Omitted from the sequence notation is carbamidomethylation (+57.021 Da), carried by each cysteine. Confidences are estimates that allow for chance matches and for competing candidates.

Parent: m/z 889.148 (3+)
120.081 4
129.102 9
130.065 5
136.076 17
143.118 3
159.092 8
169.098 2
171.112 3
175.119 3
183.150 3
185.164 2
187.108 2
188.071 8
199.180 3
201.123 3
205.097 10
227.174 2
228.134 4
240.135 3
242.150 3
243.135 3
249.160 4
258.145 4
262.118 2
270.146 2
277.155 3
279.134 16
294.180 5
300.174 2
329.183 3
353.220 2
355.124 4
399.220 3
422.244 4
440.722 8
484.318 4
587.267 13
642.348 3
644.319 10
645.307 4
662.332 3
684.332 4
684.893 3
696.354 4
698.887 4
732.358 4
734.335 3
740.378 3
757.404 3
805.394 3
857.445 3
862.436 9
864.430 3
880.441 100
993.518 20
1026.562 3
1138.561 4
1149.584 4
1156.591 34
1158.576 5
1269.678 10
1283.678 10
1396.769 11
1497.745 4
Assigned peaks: [(294.18, "y2"), (696.35, "y6"), (880.44, "y8"), (440.72, "y8++"), (993.52, "y9"), (1156.59, "y10"), (1269.68, "y11"), (484.32, "b4"), (1283.68, "b12"), (642.35, "b12++"), (1396.77, "b13"), (698.89, "b13++"), (129.10, "y1-H2O"), (277.16, "y2-NH3"), (862.44, "y8-H2O"), (1138.56, "y10-H2O"), (353.22, "b3-H2O"), (143.12, "internal-VA-CO"), (171.11, "internal-VA"), (199.18, "internal-II-CO"), (201.12, "internal-SL"), (227.17, "internal-II"), (240.14, "internal-KE-H2O"), (243.14, "internal-EI"), (258.15, "internal-KE"), (329.18, "internal-ASGL"), (587.27, "internal-PSSSLD"), (120.08, "immonium F"), (136.08, "immonium Y")]
Interpretation: IKEIIEQDVASGLIYLPSSSLDFK
How sure: 90%
Theoretical neutral mass: 2664.4262 Da
Matched intensity: 67%
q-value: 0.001
Measured neutral mass: 2664.422 Da
Residues whose order the peaks leave open: I1-I4, I5-G12, P17-S18, S19-D22, F23-K24

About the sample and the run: The peptides come from proteins digested with trypsin. For these measurements the instrument was Q Exactive and fragmentation was done by HCD.